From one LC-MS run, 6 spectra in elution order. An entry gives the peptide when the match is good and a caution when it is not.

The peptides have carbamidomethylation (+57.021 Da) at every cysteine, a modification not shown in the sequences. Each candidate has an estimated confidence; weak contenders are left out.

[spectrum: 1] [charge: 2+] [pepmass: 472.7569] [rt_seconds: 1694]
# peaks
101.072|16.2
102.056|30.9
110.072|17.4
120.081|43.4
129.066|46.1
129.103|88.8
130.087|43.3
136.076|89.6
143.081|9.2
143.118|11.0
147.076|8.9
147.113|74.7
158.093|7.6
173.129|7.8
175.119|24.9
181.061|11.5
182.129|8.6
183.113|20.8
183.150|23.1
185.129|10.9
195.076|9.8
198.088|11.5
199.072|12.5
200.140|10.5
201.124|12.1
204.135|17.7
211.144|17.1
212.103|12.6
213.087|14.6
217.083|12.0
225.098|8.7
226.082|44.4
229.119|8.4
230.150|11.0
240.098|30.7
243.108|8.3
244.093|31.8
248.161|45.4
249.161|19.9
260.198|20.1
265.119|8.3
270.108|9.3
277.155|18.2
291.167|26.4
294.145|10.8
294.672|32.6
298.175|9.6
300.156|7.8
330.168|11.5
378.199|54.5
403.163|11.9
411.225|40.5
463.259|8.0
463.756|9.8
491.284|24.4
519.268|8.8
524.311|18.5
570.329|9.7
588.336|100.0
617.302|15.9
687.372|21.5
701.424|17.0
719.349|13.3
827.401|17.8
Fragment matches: a1 (101.072) | y1-H2O (129.103) | y1-NH3 (130.087) | y1 (147.113) | y2 (204.135) | b2-H2O (226.082) | b2 (244.093) | y3 (291.167) | y6++ (294.672) | internal-PLS (298.175) | y4 (378.199) | prec-H2O++ (463.756) | y5 (491.284) | y6-H2O (570.329) | y6 (588.336) | y7 (701.424)
Likeliest peptide: QN[Deamidated]LPLSSGK
Probability correct: 65%
Other candidates: Q[Deamidated]NLPLSSGK - 30%
The peaks do not settle the modification site.
From protein: 3-mercaptopyruvate sulfurtransferase (MPST, P25325) | Position in protein: 138-146

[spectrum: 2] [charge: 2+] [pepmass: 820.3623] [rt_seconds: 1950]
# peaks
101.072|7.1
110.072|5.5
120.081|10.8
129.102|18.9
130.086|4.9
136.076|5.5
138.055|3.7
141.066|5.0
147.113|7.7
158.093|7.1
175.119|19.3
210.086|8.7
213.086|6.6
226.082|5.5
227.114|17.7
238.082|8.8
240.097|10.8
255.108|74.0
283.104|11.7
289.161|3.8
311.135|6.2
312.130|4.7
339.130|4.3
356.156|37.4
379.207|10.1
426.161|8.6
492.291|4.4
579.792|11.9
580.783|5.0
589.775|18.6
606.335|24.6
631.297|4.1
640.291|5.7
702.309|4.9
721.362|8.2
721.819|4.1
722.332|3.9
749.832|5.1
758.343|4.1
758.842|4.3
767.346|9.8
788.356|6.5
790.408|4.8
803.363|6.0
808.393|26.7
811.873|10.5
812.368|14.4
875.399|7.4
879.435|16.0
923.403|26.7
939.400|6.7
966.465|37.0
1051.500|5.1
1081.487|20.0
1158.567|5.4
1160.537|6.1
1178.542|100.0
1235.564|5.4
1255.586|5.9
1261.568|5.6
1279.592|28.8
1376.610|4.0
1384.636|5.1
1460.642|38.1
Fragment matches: imm. F (120.081) | y1-NH3 (158.093) | y1 (175.119) | internal-PD (213.086) | y3 (379.207) | y4 (492.291) | y11++ (589.775) | y5 (606.335) | y12-H2O++ (631.297) | y6 (721.362) | prec-CH4SO++ (788.356) | y7 (808.393) | y8 (879.435) | y9 (966.465) | y10 (1081.487) | y11-H2O (1160.537) | y11 (1178.542) | y12-H2O (1261.568) | y12 (1279.592) | y13-NH3 (1376.610)
Likeliest peptide: [Acetyl]-M[Oxidation]GNTPDSASDNLGFR
Probability correct: 90%
Other candidates: -
Molecular formula: C66H102N20O27S | From protein: Inactive C-alpha-formylglycine-generating enzyme 2 (SUMF2, Q8NBJ7) | Position in protein: 275-289

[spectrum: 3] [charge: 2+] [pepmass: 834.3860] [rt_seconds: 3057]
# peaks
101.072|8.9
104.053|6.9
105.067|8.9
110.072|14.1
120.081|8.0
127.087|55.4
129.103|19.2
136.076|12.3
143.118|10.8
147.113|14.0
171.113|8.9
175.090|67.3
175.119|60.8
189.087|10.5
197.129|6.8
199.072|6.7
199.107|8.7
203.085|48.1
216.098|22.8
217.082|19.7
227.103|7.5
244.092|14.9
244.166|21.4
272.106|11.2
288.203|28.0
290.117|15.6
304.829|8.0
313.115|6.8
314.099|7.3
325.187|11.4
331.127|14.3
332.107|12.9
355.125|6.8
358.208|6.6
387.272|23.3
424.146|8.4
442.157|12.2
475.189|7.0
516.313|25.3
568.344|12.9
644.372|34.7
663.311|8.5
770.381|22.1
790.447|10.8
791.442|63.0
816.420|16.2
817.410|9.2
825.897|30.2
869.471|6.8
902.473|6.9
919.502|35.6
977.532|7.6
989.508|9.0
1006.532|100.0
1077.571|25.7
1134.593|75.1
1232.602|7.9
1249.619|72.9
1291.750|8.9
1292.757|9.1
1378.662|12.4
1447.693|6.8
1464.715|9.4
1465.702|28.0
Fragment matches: imm. Q (101.072) | imm. M (104.053) | imm. F (120.081) | a2 (175.090) | y1 (175.119) | internal-SQ[Deamidated]-CO (189.087) | internal-SQ[Deamidated]-H2O (199.072) | b2 (203.085) | internal-SQ (216.098) | internal-SQ[Deamidated] (217.082) | internal-DGA (244.092) | b3-H2O (272.106) | y2 (288.203) | b3 (290.117) | internal-SQ[Deamidated]D-H2O (314.099) | internal-DGAS (331.127) | internal-SQ[Deamidated]D (332.107) | y3 (387.272) | y4 (516.313) | y5 (644.372) | y6 (791.442) | y7-NH3 (902.473) | y7 (919.502) | y8-NH3 (989.508) | y8 (1006.532) | y9 (1077.571) | y10 (1134.593) | y11-NH3 (1232.602) | y11 (1249.619) | y12 (1378.662) | y13-H2O (1447.693) | y13 (1465.702)
Likeliest peptide: AMSQ[Deamidated]DGASQFQEVIR
Probability correct: 99%
Other candidates: -
Molecular formula: C69H110N20O26S | From protein: UTP--glucose-1-phosphate uridylyltransferase (UGP2, Q16851) | Position in protein: 11-25

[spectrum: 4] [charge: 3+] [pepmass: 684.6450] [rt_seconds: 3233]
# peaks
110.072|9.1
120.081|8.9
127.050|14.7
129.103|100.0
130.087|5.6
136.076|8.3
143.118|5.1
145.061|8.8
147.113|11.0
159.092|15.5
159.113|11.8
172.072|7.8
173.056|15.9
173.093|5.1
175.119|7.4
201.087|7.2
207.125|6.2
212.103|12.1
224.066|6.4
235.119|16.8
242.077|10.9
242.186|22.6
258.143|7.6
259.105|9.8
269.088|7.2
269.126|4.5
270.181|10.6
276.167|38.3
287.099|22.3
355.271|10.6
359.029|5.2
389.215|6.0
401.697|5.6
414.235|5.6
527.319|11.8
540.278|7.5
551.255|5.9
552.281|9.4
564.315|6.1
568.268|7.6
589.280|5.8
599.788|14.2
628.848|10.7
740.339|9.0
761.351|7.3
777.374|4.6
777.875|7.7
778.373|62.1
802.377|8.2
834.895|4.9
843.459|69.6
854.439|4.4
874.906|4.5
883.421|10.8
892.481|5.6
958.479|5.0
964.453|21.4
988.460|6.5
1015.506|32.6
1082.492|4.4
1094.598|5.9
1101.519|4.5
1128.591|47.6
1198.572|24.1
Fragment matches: imm. H (110.072) | y1-H2O (129.103) | y1-NH3 (130.087) | imm. Y (136.076) | a2 (145.061) | y1 (147.113) | imm. W (159.092) | b2 (173.056) | y2-NH3 (258.143) | a3 (259.105) | b3-H2O (269.088) | internal-GNP (269.126) | b3 (287.099) | y3 (389.215) | y8++ (551.255) | y4 (552.281) | y15+++ (589.280) | y9++ (599.788) | y6-NH3 (761.351) | y13++ (777.875) | y6 (778.373) | y14++ (834.895) | y15-NH3++ (874.906) | y15++ (883.421) | y7 (964.453) | y8 (1101.519) | y9 (1198.572)
Likeliest peptide: N[Deamidated]GNPNGEGLPHWPEYNQK
Probability correct: 90%
Other candidates: NGN[Deamidated]PNGEGLPHWPEYNQK - 5%
The peaks do not settle the modification site.
Molecular formula: C90H126N26O30 | From protein: Liver carboxylesterase 1 (CES1, P23141) | Position in protein: 506-523

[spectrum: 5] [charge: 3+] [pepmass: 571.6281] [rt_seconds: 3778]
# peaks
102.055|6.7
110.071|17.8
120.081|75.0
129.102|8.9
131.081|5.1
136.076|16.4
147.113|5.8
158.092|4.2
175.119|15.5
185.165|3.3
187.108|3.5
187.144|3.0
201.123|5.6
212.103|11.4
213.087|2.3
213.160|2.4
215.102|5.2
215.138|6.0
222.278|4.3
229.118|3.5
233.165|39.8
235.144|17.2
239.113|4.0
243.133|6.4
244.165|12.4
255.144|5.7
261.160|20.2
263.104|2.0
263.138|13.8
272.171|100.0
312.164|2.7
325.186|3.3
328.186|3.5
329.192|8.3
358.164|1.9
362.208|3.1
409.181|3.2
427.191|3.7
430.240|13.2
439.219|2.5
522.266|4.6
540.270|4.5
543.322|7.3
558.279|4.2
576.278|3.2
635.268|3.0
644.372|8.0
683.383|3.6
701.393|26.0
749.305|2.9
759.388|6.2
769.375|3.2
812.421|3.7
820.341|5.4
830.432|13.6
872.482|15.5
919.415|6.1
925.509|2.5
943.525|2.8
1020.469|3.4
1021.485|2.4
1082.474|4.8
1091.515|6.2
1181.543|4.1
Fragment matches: imm. E (102.055) | y1-NH3 (158.092) | y1 (175.119) | a2 (187.108) | b2 (215.102) | y2-NH3 (255.144) | y2 (272.171) | y3-NH3 (312.164) | b3 (328.186) | y3 (329.192) | y4 (430.240) | b4-H2O (439.219) | b5-H2O (540.270) | y5 (543.322) | b5 (558.279) | y6 (644.372) | y7-H2O (683.383) | y7 (701.393) | y8-H2O (812.421) | y8 (830.432) | y9-H2O (925.509) | y9 (943.525)
Likeliest peptide: VDIETPN[Deamidated]LEGTLTGPR
Probability correct: 95%
Other candidates: VDIETPNLEGTLTGPR as its M+1 isotope - 5%
The 1 Da shift has two readings: isotope or deamidation.
Molecular formula: C73H121N19O28 | From protein: Neuroblast differentiation-associated protein AHNAK (AHNAK, Q09666) | Position in protein: 541-556

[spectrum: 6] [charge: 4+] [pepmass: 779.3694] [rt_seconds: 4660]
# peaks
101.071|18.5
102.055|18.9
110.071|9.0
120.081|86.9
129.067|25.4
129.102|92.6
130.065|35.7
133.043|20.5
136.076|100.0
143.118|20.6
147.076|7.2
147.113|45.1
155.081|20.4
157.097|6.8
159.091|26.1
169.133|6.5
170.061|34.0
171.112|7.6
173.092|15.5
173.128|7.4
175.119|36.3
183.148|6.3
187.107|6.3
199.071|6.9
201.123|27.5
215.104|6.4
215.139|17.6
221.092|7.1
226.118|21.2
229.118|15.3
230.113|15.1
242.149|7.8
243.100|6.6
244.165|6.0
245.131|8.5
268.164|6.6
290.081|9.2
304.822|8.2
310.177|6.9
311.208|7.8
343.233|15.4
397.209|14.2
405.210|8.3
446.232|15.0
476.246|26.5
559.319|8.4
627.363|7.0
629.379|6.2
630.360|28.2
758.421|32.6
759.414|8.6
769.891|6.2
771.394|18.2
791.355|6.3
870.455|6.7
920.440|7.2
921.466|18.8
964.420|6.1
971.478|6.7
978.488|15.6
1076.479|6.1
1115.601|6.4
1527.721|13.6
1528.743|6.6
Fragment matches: imm. E (102.055) | imm. F (120.081) | y1-H2O (129.102) | imm. C(cam) (133.043) | imm. Y (136.076) | y1 (147.113) | a2 (201.123) | b2 (229.118) | y4 (446.232) | y5 (559.319) | y6 (630.360) | y8 (758.421) | y9 (921.466) | y10 (978.488) | b13 (1527.721)
Likeliest peptide: IDDDANLERVCLLGCGFSTGYGAAINNAK
Probability correct: 90%
Other candidates: -
Molecular formula: C131H208N38O46S2 | From protein: All-trans-retinol dehydrogenase [NAD(+)] ADH4 (ADH4, P08319) | Position in protein: 166-194

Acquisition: The sample under study is from Homo sapiens. The peptides come from proteins digested with trypsin. Precursor fragmentation: HCD.